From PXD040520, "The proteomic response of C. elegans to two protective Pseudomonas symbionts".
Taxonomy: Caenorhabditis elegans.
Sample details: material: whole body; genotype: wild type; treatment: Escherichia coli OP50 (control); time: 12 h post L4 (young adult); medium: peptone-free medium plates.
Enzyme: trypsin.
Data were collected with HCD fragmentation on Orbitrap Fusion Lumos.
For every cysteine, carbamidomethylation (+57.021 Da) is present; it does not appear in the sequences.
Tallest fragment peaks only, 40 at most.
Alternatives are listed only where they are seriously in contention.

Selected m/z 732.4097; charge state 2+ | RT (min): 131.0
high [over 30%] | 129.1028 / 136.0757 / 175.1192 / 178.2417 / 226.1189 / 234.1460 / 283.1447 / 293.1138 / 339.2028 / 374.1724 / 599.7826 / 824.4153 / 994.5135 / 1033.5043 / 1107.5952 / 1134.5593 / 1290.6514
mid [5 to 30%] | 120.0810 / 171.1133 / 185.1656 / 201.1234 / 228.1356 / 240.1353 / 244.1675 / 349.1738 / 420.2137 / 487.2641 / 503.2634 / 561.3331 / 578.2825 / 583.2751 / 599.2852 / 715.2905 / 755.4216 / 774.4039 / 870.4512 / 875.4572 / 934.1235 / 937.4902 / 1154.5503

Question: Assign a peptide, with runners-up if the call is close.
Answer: VGSILGLGLAYAN[+0.9840]SK
Confidence: confident
Other candidates: none

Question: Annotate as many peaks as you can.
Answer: y10+ at 994.5135, imm Y at 136.0757, y8+ at 824.4153, y11+ at 1107.5952, a2+ at 129.1028, b3-H2O+ at 226.1189, b4-H2O+ at 339.2028, y2+ at 234.1460, y5+ at 583.2751, int(GLG) at 228.1356, y9+ at 937.4902, y3+ at 349.1738, y4+ at 420.2137

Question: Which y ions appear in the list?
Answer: y2, y3, y4, y5, y8, y9, y10 and y11.

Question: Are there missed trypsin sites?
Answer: No, none.